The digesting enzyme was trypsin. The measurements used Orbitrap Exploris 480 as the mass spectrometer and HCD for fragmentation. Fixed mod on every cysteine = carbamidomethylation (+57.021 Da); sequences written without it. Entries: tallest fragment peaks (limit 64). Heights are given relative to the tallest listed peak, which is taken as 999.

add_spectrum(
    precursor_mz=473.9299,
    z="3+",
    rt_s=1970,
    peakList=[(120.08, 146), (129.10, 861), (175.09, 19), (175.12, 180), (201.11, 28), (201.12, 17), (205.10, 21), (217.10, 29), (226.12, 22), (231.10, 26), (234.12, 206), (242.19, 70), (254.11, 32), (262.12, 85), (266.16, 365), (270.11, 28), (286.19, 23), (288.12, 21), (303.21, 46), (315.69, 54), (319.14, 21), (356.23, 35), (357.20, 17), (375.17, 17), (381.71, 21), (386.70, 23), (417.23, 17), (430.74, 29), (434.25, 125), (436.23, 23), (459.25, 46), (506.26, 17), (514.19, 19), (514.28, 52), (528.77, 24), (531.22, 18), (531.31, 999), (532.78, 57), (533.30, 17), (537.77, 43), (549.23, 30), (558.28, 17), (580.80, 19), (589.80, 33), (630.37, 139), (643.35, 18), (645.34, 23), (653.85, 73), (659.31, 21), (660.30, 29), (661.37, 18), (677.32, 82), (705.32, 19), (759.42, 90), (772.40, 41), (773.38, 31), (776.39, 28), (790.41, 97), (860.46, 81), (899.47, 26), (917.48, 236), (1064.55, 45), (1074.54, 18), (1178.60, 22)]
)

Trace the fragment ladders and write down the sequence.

A precursor at m/z 473.9299 with charge 3+ means a neutral mass of 1418.768 Da.

Take water plus a proton (19.018) as the start and read the y series from the C-terminus:
y1 175.12: +156.10 = R
y2 303.21: +128.09 = K
y3 434.25: +131.04 = M
y4 531.31: +97.06 = P
y5 630.37: +99.06 = V
y6 759.42: +129.05 = E
y7 860.46: +101.04 = T
y8 917.48: +57.02 = G
y9 1064.55: +147.07 = F
y10 1178.60: +114.05 = N
Difference between MH+ and the last y ion: 241.18 = a mass that would fit K + L/I

b ladder (N-terminus first), start = proton (1.007):
b2 242.19: +241.18 = a mass that would fit K + L/I
b3 356.23: +114.04 = N
b? 661.37: +305.14 = a gap, not read here
b? 790.41: +129.04 = E

Putting the steps together: <gap 241.18>NFGTEVPMKR. This is not a full sequence.

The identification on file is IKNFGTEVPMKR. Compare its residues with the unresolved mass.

241.18 Da is IK, whose residues add up to 241.179.
Total: 1418.770 Da calculated, 1418.768 Da from the precursor.

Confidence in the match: confident
Assigned peaks:
| m/z | ion |
|---|---|
| 175.12 | y1 |
| 303.21 | y2 |
| 434.25 | y3 |
| 531.31 | y4 |
| 266.16 | y4++ |
| 630.37 | y5 |
| 315.69 | y5++ |
| 759.42 | y6 |
| 860.46 | y7 |
| 430.74 | y7++ |
| 917.48 | y8 |
| 459.25 | y8++ |
| 1064.55 | y9 |
| 532.78 | y9++ |
| 1178.60 | y10 |
| 589.80 | y10++ |
| 653.85 | y11++ |
| 242.19 | b2 |
| 356.23 | b3 |
| 661.37 | b6 |
| 790.41 | b7 |
| 286.19 | y2-NH3 |
| 417.23 | y3-NH3 |
| 514.28 | y4-NH3 |
| 899.47 | y8-H2O |
| 580.80 | y10-H2O++ |
| 645.34 | y11-NH3++ |
| 643.35 | b6-H2O |
| 772.40 | b7-H2O |
| 773.38 | b7-NH3 |
| 386.70 | b7-H2O++ |
| 436.23 | b8-H2O++ |
| 205.10 | internal FG |
| 231.10 | internal TE |
| 234.12 | internal NF-CO |
| 262.12 | internal NF |
| 270.11 | internal GTE-H2O |
| 288.12 | internal GTE |
| 319.14 | internal NFG |
| 357.20 | internal PMK |
| 120.08 | immonium F |